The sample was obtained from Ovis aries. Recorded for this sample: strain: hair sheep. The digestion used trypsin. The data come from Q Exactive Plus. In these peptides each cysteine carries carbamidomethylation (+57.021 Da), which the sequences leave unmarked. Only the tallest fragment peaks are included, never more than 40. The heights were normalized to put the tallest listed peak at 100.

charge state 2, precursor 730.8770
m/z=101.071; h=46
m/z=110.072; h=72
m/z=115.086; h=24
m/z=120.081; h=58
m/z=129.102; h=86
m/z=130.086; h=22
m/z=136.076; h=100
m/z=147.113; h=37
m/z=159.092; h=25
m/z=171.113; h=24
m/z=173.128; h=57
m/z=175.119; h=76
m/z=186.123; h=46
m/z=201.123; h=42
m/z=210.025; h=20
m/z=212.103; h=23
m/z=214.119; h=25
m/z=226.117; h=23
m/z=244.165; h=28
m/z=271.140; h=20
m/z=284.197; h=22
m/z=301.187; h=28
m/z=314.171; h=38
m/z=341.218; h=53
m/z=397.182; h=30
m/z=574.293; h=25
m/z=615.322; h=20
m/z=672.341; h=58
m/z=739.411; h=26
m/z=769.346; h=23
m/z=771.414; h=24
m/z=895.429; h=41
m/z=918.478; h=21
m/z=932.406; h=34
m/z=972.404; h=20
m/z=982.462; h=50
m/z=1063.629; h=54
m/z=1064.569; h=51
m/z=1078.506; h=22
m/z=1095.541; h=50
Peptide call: (-17.03)-QERPTSLLSYQR
Probability: 60%
Precursor neutral mass: 1459.739 Da
Ions assigned: 136.076 [Imm-Y]; 175.119 [y1]; 1064.569 [y9]; 101.071 [Imm-Q]; 397.182 [b3]